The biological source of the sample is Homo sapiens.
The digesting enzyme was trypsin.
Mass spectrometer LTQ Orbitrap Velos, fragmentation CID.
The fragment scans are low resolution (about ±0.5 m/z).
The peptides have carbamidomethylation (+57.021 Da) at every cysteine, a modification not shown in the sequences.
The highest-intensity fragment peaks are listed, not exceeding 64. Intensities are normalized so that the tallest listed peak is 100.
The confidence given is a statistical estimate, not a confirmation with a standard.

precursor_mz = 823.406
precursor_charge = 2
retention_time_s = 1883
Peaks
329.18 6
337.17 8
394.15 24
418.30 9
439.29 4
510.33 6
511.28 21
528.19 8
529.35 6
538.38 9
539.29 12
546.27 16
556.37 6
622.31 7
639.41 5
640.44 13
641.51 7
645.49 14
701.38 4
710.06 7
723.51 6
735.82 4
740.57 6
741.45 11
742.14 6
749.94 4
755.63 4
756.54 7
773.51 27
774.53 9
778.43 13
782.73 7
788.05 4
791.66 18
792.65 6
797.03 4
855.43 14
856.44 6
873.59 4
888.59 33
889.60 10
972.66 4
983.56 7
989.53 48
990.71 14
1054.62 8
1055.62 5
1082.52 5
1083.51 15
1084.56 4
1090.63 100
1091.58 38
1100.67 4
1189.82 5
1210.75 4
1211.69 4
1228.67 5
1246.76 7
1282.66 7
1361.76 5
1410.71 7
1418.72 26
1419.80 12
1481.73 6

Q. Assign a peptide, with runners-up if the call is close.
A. QVGS[+27.9949]GVTTDQVQAEAK (probable)

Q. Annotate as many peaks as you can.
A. 1090.63 y(10); 989.53 y(9); 1091.58 y(10) isotope; 888.59 y(8); 773.51 y(7); 1418.72 y(14); 546.27 y(5); 1083.51 b(11)-NH3; 990.71 y(9) isotope; 855.43 b(9)-H2O; 645.49 y(6); 640.44 b(7)-NH3; 539.29 b(6)-NH3; 1419.80 y(14) isotope; 741.45 b(8)-NH3; 889.60 y(8) isotope; 538.38 b(6)-H2O; 418.30 y(4); 774.53 y(7) isotope; 710.06 y(14)^2; 1410.71 b(14)-H2O; 641.51 b(7)-NH3 isotope; 983.56 b(10)-H2O; 756.54 y(7)-NH3; 1282.66 b(13)-NH3; 1246.76 y(12); 556.37 b(6); 1481.73 b(15)-H2O; 740.57 b(8)-H2O; 329.18 y(3)-H2O; 1361.76 y(13); 639.41 b(7)-H2O; 1082.52 b(11)-H2O; 1189.82 y(11); 873.59 b(9); 1100.67 b(11); 1084.56 b(11)-NH3 isotope; 1210.75 b(12)-H2O; 439.29 b(5)-H2O

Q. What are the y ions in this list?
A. y4, y5, y6, y7, y8, y9, y10, y11, y12, y13 and y14.

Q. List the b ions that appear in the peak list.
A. b6, b9 and b11.

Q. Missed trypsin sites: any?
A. No.